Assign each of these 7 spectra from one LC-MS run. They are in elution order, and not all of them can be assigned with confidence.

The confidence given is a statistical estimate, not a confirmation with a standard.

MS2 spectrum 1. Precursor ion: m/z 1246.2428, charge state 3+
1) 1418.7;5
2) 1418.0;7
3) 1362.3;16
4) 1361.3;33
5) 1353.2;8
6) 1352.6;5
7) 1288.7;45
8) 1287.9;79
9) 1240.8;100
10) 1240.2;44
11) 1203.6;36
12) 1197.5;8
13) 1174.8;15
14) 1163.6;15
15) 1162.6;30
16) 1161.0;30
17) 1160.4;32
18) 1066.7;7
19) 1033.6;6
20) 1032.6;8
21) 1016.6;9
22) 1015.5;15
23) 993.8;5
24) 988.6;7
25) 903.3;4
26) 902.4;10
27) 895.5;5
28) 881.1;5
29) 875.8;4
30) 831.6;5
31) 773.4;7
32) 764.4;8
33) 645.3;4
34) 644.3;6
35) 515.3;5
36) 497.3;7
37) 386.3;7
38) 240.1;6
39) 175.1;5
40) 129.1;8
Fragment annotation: 175.1 y1, 764.4 y8, 895.5 y9, 1032.6 y10, 1418.7 y13, 1066.7 y19++, 1174.8 y21++, 1287.9 y23++, 1361.3 y24++, 1160.4 y30+++, 1203.6 y31+++, 386.3 b3, 515.3 b4, 644.3 b5, 773.4 b6, 902.4 b7, 1015.5 b8, 1162.6 b9, 881.1 b14++, 993.8 b16++, 1197.5 y31-H2O+++, 240.1 b2-H2O, 497.3 b4-H2O, 1240.2 precursor-H2O+++, 903.3 b7 M+1, 1016.6 b8 M+1, 1033.6 y10 M+1, 1163.6 b9 M+1
Peptide call: KEKEEEELFPESERPEMLSEQEHMSISGSSAR as its M+1 isotope - good, 90%
Mods: none | Species: Mus musculus

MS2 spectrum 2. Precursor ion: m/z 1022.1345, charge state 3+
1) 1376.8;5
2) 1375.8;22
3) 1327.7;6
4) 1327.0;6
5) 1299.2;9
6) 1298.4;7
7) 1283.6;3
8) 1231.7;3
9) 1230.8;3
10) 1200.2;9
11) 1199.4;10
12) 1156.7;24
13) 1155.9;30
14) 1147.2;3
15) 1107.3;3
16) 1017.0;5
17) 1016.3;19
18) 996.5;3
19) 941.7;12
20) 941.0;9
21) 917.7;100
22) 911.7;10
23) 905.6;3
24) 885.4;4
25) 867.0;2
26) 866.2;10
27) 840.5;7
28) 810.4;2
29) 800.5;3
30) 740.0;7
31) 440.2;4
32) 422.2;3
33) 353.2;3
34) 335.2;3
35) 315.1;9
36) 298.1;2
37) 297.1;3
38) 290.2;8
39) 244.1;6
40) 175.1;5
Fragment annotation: 175.1 y1, 290.2 y2, 810.4 y6, 996.5 y7, 1283.6 y10, 800.5 y13++, 885.4 y15++, 1107.3 y20++, 1155.9 y21++, 1199.4 y22++, 1298.4 y24++, 866.2 y24+++, 1327.0 y25++, 941.0 y27+++, 244.1 b2, 315.1 b3, 297.1 b3-H2O
Peptide call: QDAPGPTSPSSPTAVASTQSAEWNKYDDR as its M+1 isotope - tentative, 50%; alternatively QDAPGPTSPSSPTAVASTQ(deam)SAEWNKYDDR - speculative, 20%
The 1 Da shift has two readings: isotope or deamidation.

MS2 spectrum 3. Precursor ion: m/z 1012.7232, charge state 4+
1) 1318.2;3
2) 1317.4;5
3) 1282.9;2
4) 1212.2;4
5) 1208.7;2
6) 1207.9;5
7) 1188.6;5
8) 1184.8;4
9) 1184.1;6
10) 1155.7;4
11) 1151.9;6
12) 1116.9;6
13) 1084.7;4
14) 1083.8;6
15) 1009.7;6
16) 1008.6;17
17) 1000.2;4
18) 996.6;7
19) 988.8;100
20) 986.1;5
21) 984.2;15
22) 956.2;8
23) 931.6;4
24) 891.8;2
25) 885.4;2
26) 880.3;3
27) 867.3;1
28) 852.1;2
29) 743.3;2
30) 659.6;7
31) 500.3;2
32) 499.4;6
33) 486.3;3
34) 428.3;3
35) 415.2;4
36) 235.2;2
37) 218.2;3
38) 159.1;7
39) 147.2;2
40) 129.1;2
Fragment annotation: 147.2 y1, 218.2 y2, 428.3 y4, 499.4 y5, 996.6 y10, 659.6 y13++, 1188.6 y34+++, 1212.2 y35+++, 415.2 b3, 486.3 b4, 852.1 b15++, 129.1 y1-H2O, 1155.7 y34-H3PO4+++, 885.4 b8-H2O, 1317.4 b25-H3PO4++, 1008.6 precursor-H2O++++, 159.1 imm. W, 500.3 y5 M+1
Peptide call: DLWASKSDNEETLGRPAQPPNAGES(ph)PHSPGVEDAPIAK - tentative, 40%; alternatively DLWASKSDNEETLGRPAQPPNAGESPHS(ph)PGVEDAPIAK - speculative, 15%; alternatively DLWAS(ph)KSDNEETLGRPAQPPNAGESPHSPGVEDAPIAK - speculative, 10%; alternatively DLWASKS(ph)DNEETLGRPAQPPNAGESPHSPGVEDAPIAK - speculative, 10%
The site of the modification is ambiguous.

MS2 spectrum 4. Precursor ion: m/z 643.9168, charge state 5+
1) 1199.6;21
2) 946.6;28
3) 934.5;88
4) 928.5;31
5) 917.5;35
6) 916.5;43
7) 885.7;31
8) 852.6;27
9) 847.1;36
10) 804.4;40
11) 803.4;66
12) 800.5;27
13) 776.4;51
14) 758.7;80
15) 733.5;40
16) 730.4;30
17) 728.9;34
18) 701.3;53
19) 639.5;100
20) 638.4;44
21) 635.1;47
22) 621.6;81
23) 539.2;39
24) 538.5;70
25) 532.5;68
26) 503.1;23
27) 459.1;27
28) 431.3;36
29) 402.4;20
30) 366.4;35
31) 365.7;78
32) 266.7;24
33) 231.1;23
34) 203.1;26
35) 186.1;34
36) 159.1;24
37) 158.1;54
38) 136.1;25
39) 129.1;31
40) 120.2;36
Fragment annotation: no assignments
Peptide call: no confident match

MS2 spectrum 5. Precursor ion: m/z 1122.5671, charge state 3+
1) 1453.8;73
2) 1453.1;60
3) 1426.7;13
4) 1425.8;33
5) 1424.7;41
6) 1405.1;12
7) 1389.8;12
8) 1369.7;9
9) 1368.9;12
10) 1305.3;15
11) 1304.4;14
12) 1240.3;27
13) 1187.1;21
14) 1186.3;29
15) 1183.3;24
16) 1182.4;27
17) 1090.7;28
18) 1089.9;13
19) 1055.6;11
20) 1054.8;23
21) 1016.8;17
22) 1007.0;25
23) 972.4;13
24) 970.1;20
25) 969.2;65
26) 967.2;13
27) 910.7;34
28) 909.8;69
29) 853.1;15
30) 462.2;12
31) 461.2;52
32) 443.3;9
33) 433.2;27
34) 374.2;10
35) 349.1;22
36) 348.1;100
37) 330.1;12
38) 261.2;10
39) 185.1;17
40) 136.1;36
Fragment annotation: 909.8 y17++, 1016.8 y19++, 1090.7 y20++, 1182.4 y22++, 1240.3 y23++, 1304.4 y24++, 1368.9 y25++, 1405.1 y26++, 1453.1 y27++, 969.2 y27+++, 1007.0 y28+++, 185.1 b2, 348.1 b3, 461.2 b4, 1186.3 b11, 443.3 b4-H2O, 433.2 a4, 330.1 b3-H2O or y3-NH3, 136.1 imm. Y, 462.2 b4 M+1, 1187.1 b11 M+1
Peptide call: SPYLPAEEDALFVDLPGGPRGQ(deam)QAQPQRAEK - speculative, 35%; alternatively SPYLPAEEDALFVDLPGGPRGQQ(deam)AQPQRAEK - speculative, 15%; alternatively SPYLPAEEDALFVDLPGGPRGQQAQPQ(deam)RAEK - speculative, 15%; alternatively SPYLPAEEDALFVDLPGGPRGQQAQPQRAEK as its M+1 isotope - speculative, 15%

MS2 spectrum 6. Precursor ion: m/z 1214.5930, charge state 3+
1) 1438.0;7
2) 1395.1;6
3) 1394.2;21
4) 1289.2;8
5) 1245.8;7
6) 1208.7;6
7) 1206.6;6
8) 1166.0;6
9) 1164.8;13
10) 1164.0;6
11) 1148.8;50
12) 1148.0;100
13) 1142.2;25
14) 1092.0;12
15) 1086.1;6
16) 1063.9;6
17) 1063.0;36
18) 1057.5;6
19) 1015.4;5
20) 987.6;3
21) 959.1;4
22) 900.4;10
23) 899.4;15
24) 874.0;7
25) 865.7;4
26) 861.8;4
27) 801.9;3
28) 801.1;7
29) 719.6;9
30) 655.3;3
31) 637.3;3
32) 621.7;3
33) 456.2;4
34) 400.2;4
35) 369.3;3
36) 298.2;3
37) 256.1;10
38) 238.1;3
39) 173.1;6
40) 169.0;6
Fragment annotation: 1015.4 y9, 987.6 y18++, 1245.8 y23++, 1289.2 y24++, 1394.2 y26++, 1438.0 y27++, 1063.0 y30+++, 1092.0 y31+++, 1148.0 y33+++, 298.2 b3, 369.3 b4, 456.2 b5, 173.1 a2, 719.6 y13++ or y20-H2O+++, 1142.2 b23-H2O++ or y33-H2O+++, 1208.7 precursor-H2O+++
Peptide call: SLPASPSQSPLSSNNSNGSVEYPVKVDGPWAQQ(deam)GR - speculative, 30%; alternatively SLPASPSQSPLSSNNSNGSVEYPVKVDGPWAQ(deam)QGR - speculative, 30%; alternatively SLPASPSQSPLSSNNSN(deam)GSVEYPVKVDGPWAQQGR - speculative, 15%
The site of the modification is ambiguous.

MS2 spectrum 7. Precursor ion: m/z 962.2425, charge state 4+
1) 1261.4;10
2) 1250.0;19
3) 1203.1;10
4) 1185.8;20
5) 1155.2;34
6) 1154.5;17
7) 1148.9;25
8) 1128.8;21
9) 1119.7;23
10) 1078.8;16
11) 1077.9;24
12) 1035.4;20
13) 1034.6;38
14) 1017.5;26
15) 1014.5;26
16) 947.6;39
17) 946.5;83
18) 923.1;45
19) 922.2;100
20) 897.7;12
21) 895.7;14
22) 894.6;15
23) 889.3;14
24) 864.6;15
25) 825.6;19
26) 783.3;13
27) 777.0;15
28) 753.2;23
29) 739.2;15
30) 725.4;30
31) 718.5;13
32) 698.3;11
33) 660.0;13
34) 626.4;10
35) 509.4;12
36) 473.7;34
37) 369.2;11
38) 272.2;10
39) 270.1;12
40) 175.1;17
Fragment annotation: 175.1 y1, 718.5 y6, 946.5 y8, 473.7 y8++, 1017.5 y9, 509.4 y9++, 1154.5 y32+++, 626.4 b5, 725.4 b6, 660.0 b12++, 922.2 b17++, 1014.5 b19++, 1077.9 b20++, 1128.8 b21++, 1250.0 b23++, 1119.7 b21-H2O++, 947.6 y8 M+1
Peptide call: RVEIQVPKPAEAPNCPLPSQTLENSEAPMSQLQSR as its M+1 isotope - fair, 80%; alternatively RVEIQVPKPAEAPN(deam)CPLPSQTLENSEAPMSQLQSR - speculative, 5%
The 1 Da shift has two readings: isotope or deamidation.
Species: Mus musculus

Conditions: The sample was sourced from Mus musculus. The study examines the order of chromatin and transcription changes during X chromosome loss of activity, induced by doxycycline-driven Xist expression in female mouse embryonic stem cells. To find HDAC3 interaction partners, anti-FLAG immunoprecipitations from endogenously 3xFLAG-tagged HDAC3 cells were compared with untagged parental cells by label-free mass spectrometry, in five replicates each. Nuclear extracts, anti-FLAG M2 magnetic bead IP, on-bead trypsin/LysC digestion, C18 StageTip desalting; nano-LC on 50 cm C18 column, 100 min gradient, Orbitrap Fusion with HCD fragmentation and ion trap MS2; label-free quantification. Recorded for this sample: strain: TX1072 female embryonic stem cell line or derived clone; material: embryonic stem cell nuclear extract; extract: anti-FLAG immunoprecipitation, on-bead digest. Proteins were cut into peptides with trypsin. Instrument: Orbitrap Fusion (fragmentation by HCD). The fragment scans are low resolution (about ±0.5 m/z).